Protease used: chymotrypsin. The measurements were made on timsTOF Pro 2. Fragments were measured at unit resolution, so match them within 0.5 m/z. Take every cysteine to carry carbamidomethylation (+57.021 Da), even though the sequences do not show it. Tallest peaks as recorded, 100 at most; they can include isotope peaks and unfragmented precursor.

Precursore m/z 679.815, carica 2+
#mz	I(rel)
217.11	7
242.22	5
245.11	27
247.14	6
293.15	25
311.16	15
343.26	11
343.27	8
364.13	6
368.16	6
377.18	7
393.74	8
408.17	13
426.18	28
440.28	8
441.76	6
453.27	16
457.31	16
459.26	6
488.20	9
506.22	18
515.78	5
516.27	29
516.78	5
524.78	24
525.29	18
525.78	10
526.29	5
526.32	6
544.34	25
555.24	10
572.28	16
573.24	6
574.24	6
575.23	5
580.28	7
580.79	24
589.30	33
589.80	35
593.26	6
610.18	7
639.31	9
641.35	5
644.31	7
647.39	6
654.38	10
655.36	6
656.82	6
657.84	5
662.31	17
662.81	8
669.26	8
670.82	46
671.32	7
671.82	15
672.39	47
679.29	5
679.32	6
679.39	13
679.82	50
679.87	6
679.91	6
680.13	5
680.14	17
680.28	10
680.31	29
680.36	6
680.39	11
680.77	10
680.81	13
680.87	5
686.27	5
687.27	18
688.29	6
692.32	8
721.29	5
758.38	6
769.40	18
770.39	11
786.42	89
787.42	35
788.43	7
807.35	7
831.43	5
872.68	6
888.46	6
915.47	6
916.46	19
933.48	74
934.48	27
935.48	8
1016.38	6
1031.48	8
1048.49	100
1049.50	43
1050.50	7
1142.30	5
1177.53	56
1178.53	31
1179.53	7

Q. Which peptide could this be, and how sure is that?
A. {"KLTNSQNFDEY": "99%"}

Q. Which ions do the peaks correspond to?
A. b2 (242.22), y2-H2O (293.15), y2 (311.16), b3 (343.26), y3-H2O (408.17), y3 (426.18), b4-NH3 (440.28), b4 (457.31), b9++ (524.78), b5 (544.34), y4-H2O (555.24), y4 (573.24), b10++ (589.30), b6-H2O (654.38), y5-H2O (669.26), p-H2O++ (670.82), b6 (672.39), y5 (687.27), y5 isotope (688.29), a7 (758.38), b7-NH3 (769.40), b7-NH3 isotope (770.39), b7 (786.42), b7 isotope (787.42), b8-H2O (915.47), b8-NH3 (916.46), b8 (933.48), b8 isotope (934.48), y8 (1016.38), b9-NH3 (1031.48), b9 (1048.49), b9 isotope (1049.50), b10 (1177.53), b10 isotope (1178.53)

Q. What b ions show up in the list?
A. b2, b3, b4, b5, b6, b7, b8, b9 and b10.

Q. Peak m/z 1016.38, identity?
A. That's y8 at m/z 1016.38, in other words the last 8 residues (NSQNFDEY), charge 1+.

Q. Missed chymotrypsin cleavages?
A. Uncut after L2 and F8; total 2.

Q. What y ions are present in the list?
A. y2, y3, y4, y5 and y8.